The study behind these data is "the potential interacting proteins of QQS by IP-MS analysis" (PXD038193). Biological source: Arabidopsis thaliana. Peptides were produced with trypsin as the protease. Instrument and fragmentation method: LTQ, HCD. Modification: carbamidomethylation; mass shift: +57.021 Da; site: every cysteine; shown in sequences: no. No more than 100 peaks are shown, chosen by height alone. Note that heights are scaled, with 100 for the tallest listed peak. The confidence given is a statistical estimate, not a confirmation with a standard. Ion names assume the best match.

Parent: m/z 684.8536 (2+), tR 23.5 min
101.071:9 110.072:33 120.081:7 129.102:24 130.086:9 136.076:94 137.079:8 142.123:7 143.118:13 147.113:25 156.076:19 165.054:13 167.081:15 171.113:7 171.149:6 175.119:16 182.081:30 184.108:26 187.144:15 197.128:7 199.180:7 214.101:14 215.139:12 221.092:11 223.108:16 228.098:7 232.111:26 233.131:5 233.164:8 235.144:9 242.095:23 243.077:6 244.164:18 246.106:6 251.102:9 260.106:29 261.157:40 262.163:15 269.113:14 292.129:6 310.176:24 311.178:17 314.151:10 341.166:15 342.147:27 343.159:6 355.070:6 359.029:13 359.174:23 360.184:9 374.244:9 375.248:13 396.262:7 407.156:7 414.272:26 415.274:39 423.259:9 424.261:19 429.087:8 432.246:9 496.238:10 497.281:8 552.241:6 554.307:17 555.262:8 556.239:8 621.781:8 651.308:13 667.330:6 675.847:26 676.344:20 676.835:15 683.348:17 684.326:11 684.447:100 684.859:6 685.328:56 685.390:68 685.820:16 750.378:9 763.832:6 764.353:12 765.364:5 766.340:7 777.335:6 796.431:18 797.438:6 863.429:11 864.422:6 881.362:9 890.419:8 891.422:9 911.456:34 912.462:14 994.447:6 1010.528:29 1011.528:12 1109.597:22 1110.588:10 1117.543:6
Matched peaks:
147.113 → y1 +K
261.157 → y2 +N
497.281 → y4 +HV
554.307 → y5 +G
796.431 → y7 +IE
911.456 → y8 +D
1010.528 → y9 +V
1109.597 → y10 +V
260.106 → b2 +QM
359.174 → b3 +V
129.102 → y1-18
130.086 → y1-17
242.095 → b2-18
243.077 → b2-17
341.166 → b3-18
342.147 → b3-17
555.262 → b5-18
556.239 → b5-17
496.238 → b9-18^2
101.071 → a1
232.111 → a2
675.847 → prec-18^2
110.072 → immonium H
262.163 → y2 isotope
676.344 → prec-18^2 isotope
797.438 → y7 isotope
912.462 → y8 isotope
1011.528 → y9 isotope
ID: QMVVDIEGHVNK (prob. 0.99)
Monoisotopic mass: 1367.6867 Da
Explained intensity: 33%
Cleavages seen: 8 of 11
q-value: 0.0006